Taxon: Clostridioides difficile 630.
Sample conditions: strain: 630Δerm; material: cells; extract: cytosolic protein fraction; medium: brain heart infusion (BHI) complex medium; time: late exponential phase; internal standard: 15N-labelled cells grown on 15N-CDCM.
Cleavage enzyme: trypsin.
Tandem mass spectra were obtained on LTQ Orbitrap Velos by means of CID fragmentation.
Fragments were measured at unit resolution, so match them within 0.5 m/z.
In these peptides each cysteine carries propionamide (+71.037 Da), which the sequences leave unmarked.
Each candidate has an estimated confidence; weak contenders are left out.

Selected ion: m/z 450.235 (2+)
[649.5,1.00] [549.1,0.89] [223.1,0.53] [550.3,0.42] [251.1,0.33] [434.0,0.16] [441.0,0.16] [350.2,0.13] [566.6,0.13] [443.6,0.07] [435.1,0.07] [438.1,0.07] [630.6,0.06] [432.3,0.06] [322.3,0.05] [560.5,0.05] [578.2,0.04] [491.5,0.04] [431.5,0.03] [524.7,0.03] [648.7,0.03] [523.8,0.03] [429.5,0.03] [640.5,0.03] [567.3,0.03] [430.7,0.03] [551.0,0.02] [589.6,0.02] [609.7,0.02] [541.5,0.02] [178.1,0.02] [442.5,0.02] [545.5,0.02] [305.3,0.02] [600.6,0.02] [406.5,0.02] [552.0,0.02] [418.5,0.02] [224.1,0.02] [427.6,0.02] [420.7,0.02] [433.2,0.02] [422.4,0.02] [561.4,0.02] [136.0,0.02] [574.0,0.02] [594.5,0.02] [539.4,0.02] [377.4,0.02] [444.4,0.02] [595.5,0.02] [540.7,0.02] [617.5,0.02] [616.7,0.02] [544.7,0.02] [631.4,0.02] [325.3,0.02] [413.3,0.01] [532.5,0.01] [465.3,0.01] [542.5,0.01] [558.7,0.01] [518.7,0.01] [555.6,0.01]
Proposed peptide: SYVDLFR
Estimated probability: 99%
Could also be: nothing close
Formula: C42H62N10O12
Theoretical neutral mass: 898.4549 Da
Bond coverage: 3 of 6
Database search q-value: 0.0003
Neutral mass: 898.455 Da
Identified fragments: {"a2": 223.1, "b2": 251.1, "b3": 350.2, "prec-H2O 2+": 441.0, "y4": 550.3, "b5": 578.2, "y5": 649.5}